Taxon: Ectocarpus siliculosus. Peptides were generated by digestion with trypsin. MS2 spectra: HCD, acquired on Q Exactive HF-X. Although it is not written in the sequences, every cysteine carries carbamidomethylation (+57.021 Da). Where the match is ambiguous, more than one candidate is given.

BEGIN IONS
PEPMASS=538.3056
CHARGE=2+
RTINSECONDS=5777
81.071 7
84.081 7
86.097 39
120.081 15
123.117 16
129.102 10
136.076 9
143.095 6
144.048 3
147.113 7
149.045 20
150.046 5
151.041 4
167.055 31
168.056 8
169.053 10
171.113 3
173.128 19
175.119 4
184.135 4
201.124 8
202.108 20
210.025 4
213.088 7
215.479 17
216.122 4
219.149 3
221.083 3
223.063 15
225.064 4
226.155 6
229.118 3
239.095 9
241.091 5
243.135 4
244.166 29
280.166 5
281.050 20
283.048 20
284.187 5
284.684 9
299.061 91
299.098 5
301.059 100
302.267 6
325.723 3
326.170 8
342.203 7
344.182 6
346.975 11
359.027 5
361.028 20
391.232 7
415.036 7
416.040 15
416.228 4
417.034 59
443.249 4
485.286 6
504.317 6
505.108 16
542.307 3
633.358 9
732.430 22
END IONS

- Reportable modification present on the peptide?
  Yes, it has acetylation on the N-terminus.

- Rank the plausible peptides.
  1) [Acetyl]-TSIVELFPK (confidence 99%)

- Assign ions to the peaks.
  84.08 -> immonium K-NH3; 86.10 -> immonium L/I; 120.08 -> immonium F; 129.10 -> y1-H2O+; 147.11 -> y1+; 213.09 -> b2-H2O+; 226.16 -> y2-H2O+; 244.17 -> y2+; 326.17 -> b3-H2O+; 344.18 -> b3+; 391.23 -> y3+; 443.25 -> b4+; 504.32 -> y4+; 633.36 -> y5+; 732.43 -> y6+